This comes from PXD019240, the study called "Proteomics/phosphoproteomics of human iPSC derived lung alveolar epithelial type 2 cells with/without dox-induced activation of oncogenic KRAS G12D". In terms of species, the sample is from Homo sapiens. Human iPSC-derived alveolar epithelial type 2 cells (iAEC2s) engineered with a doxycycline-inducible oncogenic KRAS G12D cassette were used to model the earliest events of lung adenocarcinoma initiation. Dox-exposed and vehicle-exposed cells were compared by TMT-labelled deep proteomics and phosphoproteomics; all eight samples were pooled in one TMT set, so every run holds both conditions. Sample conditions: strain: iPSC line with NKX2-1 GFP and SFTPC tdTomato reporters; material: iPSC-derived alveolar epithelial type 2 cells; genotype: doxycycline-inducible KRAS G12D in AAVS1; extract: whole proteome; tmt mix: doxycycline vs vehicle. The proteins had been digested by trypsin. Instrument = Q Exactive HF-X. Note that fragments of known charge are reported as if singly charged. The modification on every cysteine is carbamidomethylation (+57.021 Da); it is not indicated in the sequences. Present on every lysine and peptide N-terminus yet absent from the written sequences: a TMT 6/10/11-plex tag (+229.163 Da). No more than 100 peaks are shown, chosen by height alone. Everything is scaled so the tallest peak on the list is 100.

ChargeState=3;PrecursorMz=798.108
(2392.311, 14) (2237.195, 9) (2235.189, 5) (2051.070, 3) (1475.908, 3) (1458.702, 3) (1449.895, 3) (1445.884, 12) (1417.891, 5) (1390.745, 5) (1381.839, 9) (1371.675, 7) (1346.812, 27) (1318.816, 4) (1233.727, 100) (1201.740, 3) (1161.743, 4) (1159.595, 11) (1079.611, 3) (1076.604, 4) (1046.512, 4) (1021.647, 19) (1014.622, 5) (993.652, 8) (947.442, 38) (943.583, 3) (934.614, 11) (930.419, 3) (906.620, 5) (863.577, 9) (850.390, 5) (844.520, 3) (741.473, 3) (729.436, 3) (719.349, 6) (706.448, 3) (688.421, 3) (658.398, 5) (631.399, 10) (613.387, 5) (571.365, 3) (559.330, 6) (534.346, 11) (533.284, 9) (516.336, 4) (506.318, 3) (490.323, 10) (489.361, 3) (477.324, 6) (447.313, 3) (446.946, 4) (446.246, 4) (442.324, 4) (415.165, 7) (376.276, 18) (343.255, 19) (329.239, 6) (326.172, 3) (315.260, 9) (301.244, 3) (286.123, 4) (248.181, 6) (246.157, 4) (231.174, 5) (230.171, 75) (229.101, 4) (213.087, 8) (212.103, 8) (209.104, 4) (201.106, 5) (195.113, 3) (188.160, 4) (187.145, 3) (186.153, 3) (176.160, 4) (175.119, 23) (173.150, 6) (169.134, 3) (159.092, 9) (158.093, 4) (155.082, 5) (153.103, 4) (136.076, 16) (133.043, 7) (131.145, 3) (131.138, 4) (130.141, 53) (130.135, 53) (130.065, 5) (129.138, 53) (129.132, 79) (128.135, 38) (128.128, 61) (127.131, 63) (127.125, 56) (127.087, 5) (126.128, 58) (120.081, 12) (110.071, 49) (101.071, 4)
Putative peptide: LYKASPDLVPMGEWTAR (near certain)
PTMs: only the fixed ones
Intensity explained: 77%
Organism: Homo sapiens
Observed mass: 2391.302 Da
Peak annotations:
mz,ion
126.128,reporter
127.125,reporter
127.131,reporter
128.128,reporter
128.135,reporter
129.132,reporter
129.138,reporter
130.135,reporter
130.141,reporter
131.138,reporter
131.145,reporter
136.076,imm Y
158.093,y1-NH3
159.092,imm W
175.119,y1
201.106,int. PM-CO
213.087,int. PD
229.101,int. PM
230.171,whole tag
231.174,whole tag 13C
246.157,y2
286.123,int. PMG
315.260,a1
326.172,int. PDL
343.255,b1
415.165,int. PMGE
506.318,b2
516.336,int. KAS
533.284,y4
613.387,int. KASP
719.349,y6
850.390,y7
863.577,b3
906.620,a4
930.419,y8-NH3
934.614,b4
947.442,y8
993.652,a5
1021.647,b5
1046.512,y9
1159.595,y10
1233.727,b7
1318.816,a8
1346.812,b8
1371.675,y12
1417.891,a9
1445.884,b9
1458.702,y13
2392.311,p